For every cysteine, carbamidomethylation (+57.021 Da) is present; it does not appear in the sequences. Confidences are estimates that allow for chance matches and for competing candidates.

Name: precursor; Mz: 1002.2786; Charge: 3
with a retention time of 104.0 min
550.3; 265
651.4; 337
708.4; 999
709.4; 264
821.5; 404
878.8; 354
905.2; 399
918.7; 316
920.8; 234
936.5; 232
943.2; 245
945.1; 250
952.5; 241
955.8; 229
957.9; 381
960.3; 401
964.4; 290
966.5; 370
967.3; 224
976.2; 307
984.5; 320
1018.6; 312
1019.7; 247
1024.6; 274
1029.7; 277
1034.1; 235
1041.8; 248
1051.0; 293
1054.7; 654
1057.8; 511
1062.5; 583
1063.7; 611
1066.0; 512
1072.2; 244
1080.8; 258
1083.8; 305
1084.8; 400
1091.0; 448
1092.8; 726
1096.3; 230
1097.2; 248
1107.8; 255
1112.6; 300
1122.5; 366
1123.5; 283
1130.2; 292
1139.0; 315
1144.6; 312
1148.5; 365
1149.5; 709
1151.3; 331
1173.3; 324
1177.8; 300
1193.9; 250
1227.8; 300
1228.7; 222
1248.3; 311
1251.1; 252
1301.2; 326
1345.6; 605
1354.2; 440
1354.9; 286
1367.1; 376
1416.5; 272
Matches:
#1 GIQPSPVLLASLGVGLLTLLGLALGTYLVR [good, 90%]
PTMs: none | Elemental formula: C141H242N34O37 | Calculated monoisotopic mass: 3003.8100 Da | Precursor mass error: +1.3 ppm | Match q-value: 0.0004 | Stretches of unproven order: G1-Q3, P4-L9, A10-S11, L12-L20, G21-A23, Y27-R30
Peak labels:
550.3; 265 = y4
651.4; 337 = y5
708.4; 999 = y6
709.4; 264 = y6+i
821.5; 404 = y7
878.8; 354 = ?
905.2; 399 = ?
918.7; 316 = ?
920.8; 234 = ?
936.5; 232 = ?
943.2; 245 = ?
945.1; 250 = ?
952.5; 241 = ?
955.8; 229 = ?
957.9; 381 = ?
960.3; 401 = ?
964.4; 290 = ?
966.5; 370 = ?
967.3; 224 = ?
976.2; 307 = ?
984.5; 320 = ?
1018.6; 312 = ?
1019.7; 247 = ?
1024.6; 274 = ?
1029.7; 277 = ?
1034.1; 235 = ?
1041.8; 248 = y21-18^2
1051.0; 293 = y21^2
1054.7; 654 = ?
1057.8; 511 = ?
1062.5; 583 = y10
1063.7; 611 = b11
1066.0; 512 = ?
1072.2; 244 = ?
1080.8; 258 = ?
1083.8; 305 = ?
1084.8; 400 = ?
1091.0; 448 = ?
1092.8; 726 = b23^2
1096.3; 230 = ?
1097.2; 248 = ?
1107.8; 255 = ?
1112.6; 300 = ?
1122.5; 366 = ?
1123.5; 283 = ?
1130.2; 292 = ?
1139.0; 315 = ?
1144.6; 312 = ?
1148.5; 365 = ?
1149.5; 709 = b24^2
1151.3; 331 = ?
1173.3; 324 = ?
1177.8; 300 = b25^2
1193.9; 250 = ?
1227.8; 300 = ?
1228.7; 222 = ?
1248.3; 311 = ?
1251.1; 252 = ?
1301.2; 326 = ?
1345.6; 605 = ?
1354.2; 440 = y27^2
1354.9; 286 = ?
1367.1; 376 = ?
1416.5; 272 = ?

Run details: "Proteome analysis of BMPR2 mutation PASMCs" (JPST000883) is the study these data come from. Material from Mus musculus was analysed. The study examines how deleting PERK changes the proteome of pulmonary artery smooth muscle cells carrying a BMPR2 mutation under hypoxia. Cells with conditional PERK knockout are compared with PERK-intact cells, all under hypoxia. The sample: material: pulmonary artery smooth muscle cells; treatment: hypoxia. The protein sample was treated with trypsin for digestion. Which instrument? Orbitrap Fusion ETD. Low-resolution MS/MS; allow 0.5 m/z on fragment masses.